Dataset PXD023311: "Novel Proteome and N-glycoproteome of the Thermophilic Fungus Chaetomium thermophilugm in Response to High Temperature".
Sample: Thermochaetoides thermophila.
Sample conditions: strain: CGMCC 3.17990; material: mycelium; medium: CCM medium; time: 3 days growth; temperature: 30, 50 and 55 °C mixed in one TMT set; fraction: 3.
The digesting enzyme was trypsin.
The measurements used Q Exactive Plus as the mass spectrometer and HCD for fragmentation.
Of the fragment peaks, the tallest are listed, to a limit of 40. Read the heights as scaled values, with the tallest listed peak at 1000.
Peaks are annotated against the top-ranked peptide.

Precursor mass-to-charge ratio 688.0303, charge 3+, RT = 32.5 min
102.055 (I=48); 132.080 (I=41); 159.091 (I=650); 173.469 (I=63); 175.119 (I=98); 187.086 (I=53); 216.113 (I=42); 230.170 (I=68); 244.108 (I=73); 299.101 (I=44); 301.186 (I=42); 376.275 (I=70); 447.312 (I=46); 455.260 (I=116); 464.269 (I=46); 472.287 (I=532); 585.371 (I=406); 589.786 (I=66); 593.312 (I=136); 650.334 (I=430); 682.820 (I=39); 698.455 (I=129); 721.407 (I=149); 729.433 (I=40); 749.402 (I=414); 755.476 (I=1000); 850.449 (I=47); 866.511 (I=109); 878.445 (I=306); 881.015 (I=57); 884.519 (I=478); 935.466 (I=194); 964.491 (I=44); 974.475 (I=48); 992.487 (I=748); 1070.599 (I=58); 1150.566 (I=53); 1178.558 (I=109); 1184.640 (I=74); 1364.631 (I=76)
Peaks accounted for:
175.119	y1 +R
472.287	y4 +PTV
585.371	y5 +L
698.455	y6 +I
755.476	y7 +G
884.519	y8 +E
1070.599	y9 +W
1184.640	y11 +GG
464.269	b2 +[TMT6plex]-SF
593.312	b3 +E
650.334	b4 +G
749.402	b5 +V
878.445	b6 +E
935.466	b7 +G
992.487	b8 +G
1178.558	b9 +W
1364.631	b11 +EG
455.260	y4-NH3
866.511	y8-H2O
974.475	b8-H2O
721.407	a5
850.449	a6
964.491	a8
1150.566	a9
216.113	internal GW-CO
244.108	internal GW
102.055	immonium E
159.091	immonium W
230.170	whole tag
Peptide matches:
#1 [TMT6plex]-SFEGVEGGWEGILPTVR | 0.99
Formula: C91[13C]4H145N22[15N]O28
Error: -2.1 ppm
Explained intensity: 92%
Backbone bonds with an ion: 13 of 16
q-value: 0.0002
Observed mass: 2061.069 Da